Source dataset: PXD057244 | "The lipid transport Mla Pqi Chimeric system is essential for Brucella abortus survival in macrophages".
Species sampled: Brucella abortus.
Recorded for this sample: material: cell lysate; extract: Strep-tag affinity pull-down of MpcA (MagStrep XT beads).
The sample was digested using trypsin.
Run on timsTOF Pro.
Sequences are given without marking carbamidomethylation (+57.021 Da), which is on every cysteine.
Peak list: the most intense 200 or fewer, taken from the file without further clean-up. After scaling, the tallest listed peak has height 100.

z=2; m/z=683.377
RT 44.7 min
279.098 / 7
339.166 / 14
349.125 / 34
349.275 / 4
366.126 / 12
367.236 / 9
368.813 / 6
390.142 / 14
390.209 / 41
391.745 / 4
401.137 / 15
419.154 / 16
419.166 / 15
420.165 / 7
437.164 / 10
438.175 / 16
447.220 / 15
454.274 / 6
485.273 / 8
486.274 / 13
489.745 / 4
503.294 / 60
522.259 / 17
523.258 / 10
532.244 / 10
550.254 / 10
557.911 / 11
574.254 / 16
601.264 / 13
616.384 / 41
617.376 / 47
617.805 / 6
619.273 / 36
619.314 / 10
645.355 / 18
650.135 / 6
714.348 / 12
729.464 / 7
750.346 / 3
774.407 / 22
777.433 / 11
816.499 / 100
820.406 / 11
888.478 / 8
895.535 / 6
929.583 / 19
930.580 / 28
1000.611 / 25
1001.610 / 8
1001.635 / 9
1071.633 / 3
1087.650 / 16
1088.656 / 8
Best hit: DYSALSLLISQR, probability 99%
PTMs: none
Elemental formula: C60H100N16O20
Monoisotopic mass: 1364.7300 Da
Matched intensity: 53%
Bond coverage: 8 of 11
Protein's organism: Brucella abortus
Residues whose order the peaks leave open: D1-Y2, S10-R12
Peak identities: y3 at 390.209, y4 at 503.294, y5 at 616.384, y6 at 729.464, y7 at 816.499, y8 at 929.583, y9 at 1000.611, y10 at 1087.650, b2 at 279.098, b3 at 366.126, b4 at 437.164, b5 at 550.254, y4-17 at 486.274, b4-18 at 419.154, b5-18 at 532.244, b6-18 at 619.273, a5 at 522.259, a5 isotope at 523.258, y9 isotope at 1001.610, y10 isotope at 1088.656